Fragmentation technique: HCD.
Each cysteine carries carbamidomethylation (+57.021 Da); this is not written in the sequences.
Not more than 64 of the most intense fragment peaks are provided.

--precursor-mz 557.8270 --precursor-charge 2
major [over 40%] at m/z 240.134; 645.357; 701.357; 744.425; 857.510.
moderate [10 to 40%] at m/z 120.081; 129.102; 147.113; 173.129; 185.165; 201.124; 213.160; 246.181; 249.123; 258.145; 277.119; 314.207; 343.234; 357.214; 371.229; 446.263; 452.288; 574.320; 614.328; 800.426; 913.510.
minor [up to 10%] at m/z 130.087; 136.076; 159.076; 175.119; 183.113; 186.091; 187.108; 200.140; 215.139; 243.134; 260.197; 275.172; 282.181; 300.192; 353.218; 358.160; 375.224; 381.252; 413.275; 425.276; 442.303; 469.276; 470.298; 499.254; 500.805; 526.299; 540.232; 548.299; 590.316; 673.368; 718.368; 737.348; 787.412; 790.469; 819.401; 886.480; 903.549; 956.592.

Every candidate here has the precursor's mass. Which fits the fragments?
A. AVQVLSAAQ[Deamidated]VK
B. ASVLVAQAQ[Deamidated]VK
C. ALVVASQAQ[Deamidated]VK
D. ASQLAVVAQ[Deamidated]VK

B = ASVLVAQAQ[Deamidated]VK. In terms of matched b and y ions, the counts are 4 for A, 12 for B, 5 for C and 6 for D.

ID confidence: 99%
What each peak is: 129.102: y1-H2O; 130.087: y1-NH3; 147.113: y1; 159.076: b2; 185.165: int. VL-CO; 187.108: int. SV; 213.160: int. VL; 240.134: b3-H2O; 246.181: y2; 258.145: b3; 282.181: int. SVL-H2O; 300.192: int. SVL; 343.234: a4; 353.218: b4-H2O; 357.214: y3-H2O; 371.229: b4; 375.224: y3; 442.303: a5; 446.263: y4; 452.288: b5-H2O; 470.298: b5; 574.320: y5; 645.357: y6; 744.425: y7; 857.510: y8